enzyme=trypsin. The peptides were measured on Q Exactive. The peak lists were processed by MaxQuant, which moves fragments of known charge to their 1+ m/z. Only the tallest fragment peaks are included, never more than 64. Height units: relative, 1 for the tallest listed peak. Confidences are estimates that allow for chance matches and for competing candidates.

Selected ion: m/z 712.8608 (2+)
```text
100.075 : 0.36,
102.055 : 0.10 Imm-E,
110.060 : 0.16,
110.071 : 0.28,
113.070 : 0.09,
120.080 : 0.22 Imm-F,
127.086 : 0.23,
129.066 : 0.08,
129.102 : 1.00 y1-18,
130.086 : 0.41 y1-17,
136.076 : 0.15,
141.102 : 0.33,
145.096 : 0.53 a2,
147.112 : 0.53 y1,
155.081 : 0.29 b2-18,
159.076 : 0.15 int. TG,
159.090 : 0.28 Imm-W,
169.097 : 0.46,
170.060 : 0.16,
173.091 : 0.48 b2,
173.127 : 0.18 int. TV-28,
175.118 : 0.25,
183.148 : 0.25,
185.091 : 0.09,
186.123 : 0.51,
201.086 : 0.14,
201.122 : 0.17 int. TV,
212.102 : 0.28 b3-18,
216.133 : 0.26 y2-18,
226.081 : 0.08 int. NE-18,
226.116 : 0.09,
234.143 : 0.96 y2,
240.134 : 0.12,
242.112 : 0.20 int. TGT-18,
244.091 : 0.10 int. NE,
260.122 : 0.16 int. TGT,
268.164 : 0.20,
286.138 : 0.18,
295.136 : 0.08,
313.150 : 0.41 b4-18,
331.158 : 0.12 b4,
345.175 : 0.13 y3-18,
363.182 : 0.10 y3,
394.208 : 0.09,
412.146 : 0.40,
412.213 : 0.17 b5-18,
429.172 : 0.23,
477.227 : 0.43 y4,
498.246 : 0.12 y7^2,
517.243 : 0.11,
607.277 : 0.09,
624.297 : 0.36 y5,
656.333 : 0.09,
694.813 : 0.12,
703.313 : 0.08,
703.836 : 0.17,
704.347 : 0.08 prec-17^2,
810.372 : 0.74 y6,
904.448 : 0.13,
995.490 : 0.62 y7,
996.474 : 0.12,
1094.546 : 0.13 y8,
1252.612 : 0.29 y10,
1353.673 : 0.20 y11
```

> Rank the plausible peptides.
{"ATGTVK(cam)WFNESK": "90%"}